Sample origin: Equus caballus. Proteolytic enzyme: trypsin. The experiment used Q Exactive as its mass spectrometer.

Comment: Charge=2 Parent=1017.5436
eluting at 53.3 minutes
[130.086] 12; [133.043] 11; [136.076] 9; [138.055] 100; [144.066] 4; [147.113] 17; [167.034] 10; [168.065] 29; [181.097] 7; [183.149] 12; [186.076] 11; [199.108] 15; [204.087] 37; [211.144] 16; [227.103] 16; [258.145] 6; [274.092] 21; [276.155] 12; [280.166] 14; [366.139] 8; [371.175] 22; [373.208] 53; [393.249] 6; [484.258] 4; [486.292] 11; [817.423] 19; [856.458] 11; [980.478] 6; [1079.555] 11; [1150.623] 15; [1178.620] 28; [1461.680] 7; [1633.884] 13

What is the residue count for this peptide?
17 residues in total.

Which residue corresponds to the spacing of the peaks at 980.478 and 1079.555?
A residue mass of 99.068, that of valine (V), matches the observed gap of 99.077.

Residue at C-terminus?
K, lysine.

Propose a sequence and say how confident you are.
RPVTFTDYVVPLC[+57.0215]LPEK
Confidence: 0.99

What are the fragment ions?
130.086 = y1-NH3, 133.043 = imm. C(cam), 136.076 = imm. Y, 147.113 = y1, 258.145 = y2-H2O, 276.155 = y2, 371.175 = PLC[+57.0215] internal, 373.208 = y3, 484.258 = PLC[+57.0215]L internal, 486.292 = y4, 817.423 = b7, 856.458 = y7, 980.478 = b8, 1079.555 = b9, 1150.623 = a10, 1178.620 = b10